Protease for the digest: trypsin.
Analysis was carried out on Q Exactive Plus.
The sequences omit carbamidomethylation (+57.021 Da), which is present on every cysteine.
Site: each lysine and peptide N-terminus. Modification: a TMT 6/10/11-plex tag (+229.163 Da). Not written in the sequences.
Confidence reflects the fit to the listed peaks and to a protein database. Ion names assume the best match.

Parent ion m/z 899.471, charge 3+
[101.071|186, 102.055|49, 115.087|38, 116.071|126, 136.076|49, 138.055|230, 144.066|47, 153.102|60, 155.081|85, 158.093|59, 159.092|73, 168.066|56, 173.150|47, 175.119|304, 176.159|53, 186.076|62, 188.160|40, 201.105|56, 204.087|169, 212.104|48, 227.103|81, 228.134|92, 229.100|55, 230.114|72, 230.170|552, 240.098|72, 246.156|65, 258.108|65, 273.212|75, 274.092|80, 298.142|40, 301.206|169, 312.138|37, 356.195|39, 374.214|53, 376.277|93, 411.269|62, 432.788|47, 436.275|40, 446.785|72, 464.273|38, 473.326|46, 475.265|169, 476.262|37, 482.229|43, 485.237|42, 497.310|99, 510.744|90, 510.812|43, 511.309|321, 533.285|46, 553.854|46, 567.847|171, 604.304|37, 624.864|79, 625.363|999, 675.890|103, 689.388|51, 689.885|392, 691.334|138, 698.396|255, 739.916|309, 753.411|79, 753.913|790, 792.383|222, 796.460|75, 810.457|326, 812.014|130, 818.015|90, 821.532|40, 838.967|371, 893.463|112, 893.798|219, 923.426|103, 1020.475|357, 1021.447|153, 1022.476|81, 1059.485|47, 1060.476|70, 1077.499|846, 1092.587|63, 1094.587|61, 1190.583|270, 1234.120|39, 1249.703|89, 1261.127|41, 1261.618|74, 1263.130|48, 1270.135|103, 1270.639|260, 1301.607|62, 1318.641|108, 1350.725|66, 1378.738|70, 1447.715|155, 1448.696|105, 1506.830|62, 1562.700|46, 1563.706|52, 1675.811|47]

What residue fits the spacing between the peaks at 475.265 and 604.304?
A residue mass of 129.043, that of glutamate (E), matches the observed gap of 129.039.

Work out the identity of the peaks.
625.363 b7++, 1077.499 y10, 753.913 b9++, 230.170 whole tag, 689.885 b8++, 838.967 b11++, 1020.475 y9, 810.457 b10++, 511.309 b5++, 175.119 y1, 1190.583 y11, 792.383 y7, 893.798 precursor-NH3+++, 101.071 immonium Q, 567.847 b6++, 475.265 y4, 301.206 b1, 691.334 y6, 893.463 precursor-H2O+++, 1318.641 y12, 923.426 y8, 510.744 y9++, 1249.703 b7, 155.081 GP internal, 273.212 a1, 240.098 EQ-H2O internal, 446.785 b4++, 230.114 TQ internal, 1060.476 y10-NH3, 246.156 y2, 258.108 EQ internal, 411.269 b3++, 1301.607 y12-NH3, 1506.830 b9, 158.093 y1-NH3, 201.105 PM-CO internal, 229.100 PM internal, 374.214 y3, 1563.706 y14 13C, 102.055 immonium E, 136.076 immonium Y, 212.104 TQ-H2O internal, 1059.485 y10-H2O, 1675.811 y15, 1562.700 y14, 821.532 b3, 436.275 a2, 464.273 b2, 604.304 y5

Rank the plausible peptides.
AYKAELDEQLGPMTSETQAR (prob. 99%)